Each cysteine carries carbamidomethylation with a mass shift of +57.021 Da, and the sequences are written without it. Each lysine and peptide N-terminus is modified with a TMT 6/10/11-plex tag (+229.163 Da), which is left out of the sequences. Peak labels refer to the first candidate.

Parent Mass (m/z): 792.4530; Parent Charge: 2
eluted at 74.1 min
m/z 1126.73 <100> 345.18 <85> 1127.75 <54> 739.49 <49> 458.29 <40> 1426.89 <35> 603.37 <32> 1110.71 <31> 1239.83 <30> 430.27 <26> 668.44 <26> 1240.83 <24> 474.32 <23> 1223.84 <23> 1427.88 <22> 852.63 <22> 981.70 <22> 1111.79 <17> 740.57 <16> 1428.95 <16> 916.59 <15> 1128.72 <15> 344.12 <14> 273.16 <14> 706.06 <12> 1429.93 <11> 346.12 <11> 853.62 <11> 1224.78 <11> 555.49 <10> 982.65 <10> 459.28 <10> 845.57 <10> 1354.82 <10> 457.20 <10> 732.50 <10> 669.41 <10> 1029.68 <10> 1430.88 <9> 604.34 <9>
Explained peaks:
474.32	y3
603.37	y4
732.50	y5
845.57	y6
916.59	y7
1029.68	y8
1126.73	y9
1239.83	y10
345.18	b1
458.29	b2
555.49	b3
668.44	b4
739.49	b5
852.63	b6
981.70	b7
1110.71	b8
1223.84	b9
430.27	a2
459.28	b2 13C
604.34	y4 13C
669.41	b4 13C
740.57	b5 13C
853.62	b6 13C
982.65	b7 13C
1111.79	b8 13C
1127.75	y9 13C
1224.78	b9 13C
1240.83	y10 13C
Leading candidate: DLPLALEELWR
Confidence in the match: 0.99
Other contenders: n/a
Modified residues: only the fixed ones; Cleavages seen: 9 of 10; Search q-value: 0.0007; Protein: Knr4/Smi1-like domain-containing protein (PECAL_6P02900, A0A8J2WS66); Species: Pelagomonas calceolata; Residues the ladder does not order: W10-R11

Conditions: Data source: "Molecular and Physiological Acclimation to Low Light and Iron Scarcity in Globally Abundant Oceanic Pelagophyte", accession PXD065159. In terms of species, the sample is from Pelagomonas calceolata. enzyme=trypsin. Spectra were acquired by CID fragmentation; the instrument was LTQ Orbitrap Velos. Fragment masses are of low resolution, good to about 0.5 m/z.